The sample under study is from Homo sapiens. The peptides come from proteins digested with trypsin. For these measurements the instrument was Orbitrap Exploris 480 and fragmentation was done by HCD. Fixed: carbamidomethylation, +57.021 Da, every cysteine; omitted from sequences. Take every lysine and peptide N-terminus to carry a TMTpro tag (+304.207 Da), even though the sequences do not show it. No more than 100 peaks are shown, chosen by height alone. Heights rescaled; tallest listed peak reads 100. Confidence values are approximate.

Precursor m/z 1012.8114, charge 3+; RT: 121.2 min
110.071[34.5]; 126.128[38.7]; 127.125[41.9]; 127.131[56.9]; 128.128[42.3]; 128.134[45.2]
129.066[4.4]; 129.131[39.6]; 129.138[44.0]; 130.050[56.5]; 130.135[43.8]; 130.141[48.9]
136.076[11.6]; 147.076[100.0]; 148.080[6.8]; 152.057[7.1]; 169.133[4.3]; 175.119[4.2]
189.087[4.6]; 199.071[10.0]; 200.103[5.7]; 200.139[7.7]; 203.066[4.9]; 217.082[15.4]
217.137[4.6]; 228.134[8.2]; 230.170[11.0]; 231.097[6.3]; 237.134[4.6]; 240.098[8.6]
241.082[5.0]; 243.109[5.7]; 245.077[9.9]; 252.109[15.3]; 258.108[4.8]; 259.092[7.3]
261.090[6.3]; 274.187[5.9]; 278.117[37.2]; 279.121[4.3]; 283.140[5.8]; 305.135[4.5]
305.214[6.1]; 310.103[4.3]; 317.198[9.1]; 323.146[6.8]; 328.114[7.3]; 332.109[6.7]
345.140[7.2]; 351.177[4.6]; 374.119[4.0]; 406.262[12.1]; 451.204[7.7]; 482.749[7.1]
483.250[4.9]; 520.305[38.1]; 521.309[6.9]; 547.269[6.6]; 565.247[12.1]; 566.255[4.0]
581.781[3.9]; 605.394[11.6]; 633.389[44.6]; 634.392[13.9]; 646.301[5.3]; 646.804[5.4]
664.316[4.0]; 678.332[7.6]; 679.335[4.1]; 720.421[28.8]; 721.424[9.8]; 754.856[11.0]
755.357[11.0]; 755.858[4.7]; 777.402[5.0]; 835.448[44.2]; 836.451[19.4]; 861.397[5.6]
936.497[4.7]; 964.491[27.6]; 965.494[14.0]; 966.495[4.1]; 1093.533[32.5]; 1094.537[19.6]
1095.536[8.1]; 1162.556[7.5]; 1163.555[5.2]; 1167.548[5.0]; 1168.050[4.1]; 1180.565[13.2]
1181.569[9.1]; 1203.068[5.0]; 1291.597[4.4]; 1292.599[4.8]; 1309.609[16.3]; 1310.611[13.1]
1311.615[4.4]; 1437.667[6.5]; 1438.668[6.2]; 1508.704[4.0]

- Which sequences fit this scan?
  TNISDEESEQATEMLVHNAQNLMQ
Certainty: very strong, 99%

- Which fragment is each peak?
  110.071 -> Imm-H, 126.128 -> reporter ion, 127.125 -> reporter ion, 127.131 -> reporter ion, 128.128 -> reporter ion, 128.134 -> reporter ion, 129.066 -> y1-H2O, 129.131 -> reporter ion, 129.138 -> reporter ion, 130.135 -> reporter ion, 130.141 -> reporter ion, 147.076 -> y1, 148.080 -> y1+i, 189.087 -> internal ES-CO, 199.071 -> internal ES-H2O, 200.103 -> internal QA, 200.139 -> internal NI-CO, 203.066 -> internal SD, 217.082 -> internal ES, 228.134 -> internal NI, 231.097 -> internal TE, 237.134 -> internal VH, 240.098 -> internal EQ-H2O, 241.082 -> internal EE-H2O, 243.109 -> internal QN, 245.077 -> internal DE, 252.109 -> internal HN, 258.108 -> internal EQ, 259.092 -> internal EE, 261.090 -> y2-NH3, 278.117 -> y2, 279.121 -> y2+i, 305.214 -> whole tag, 323.146 -> internal HNA, 332.109 -> internal SDE, 345.140 -> internal SEQ, 351.177 -> internal VHN, 374.119 -> internal DEE, 406.262 -> b1, 451.204 -> internal HNAQ, 520.305 -> b2, 521.309 -> b2+i, 605.394 -> a3, 633.389 -> b3, 634.392 -> b3+i, 720.421 -> b4, 721.424 -> b4+i, 835.448 -> b5, 836.451 -> b5+i, 936.497 -> a6, 964.491 -> b6, 965.494 -> b6+i, 966.495 -> b6+2i, 1093.533 -> b7, 1094.537 -> b7+i, 1095.536 -> b7+2i, 1162.556 -> b8-H2O, 1163.555 -> b8-H2O+i, 1180.565 -> b8, 1181.569 -> b8+i, 1291.597 -> b9-H2O, 1292.599 -> b9-H2O+i, 1309.609 -> b9, 1310.611 -> b9+i, 1311.615 -> b9+2i, 1437.667 -> b10, 1438.668 -> b10+i, 1508.704 -> b11

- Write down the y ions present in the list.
  y1 and y2.

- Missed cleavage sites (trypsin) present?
  The peptide contains none.

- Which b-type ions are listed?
  b1, b2, b3, b4, b5, b6, b7, b8, b9, b10 and b11.

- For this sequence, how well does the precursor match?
  Error -0.4 ppm vs. calculated m/z 1012.8118.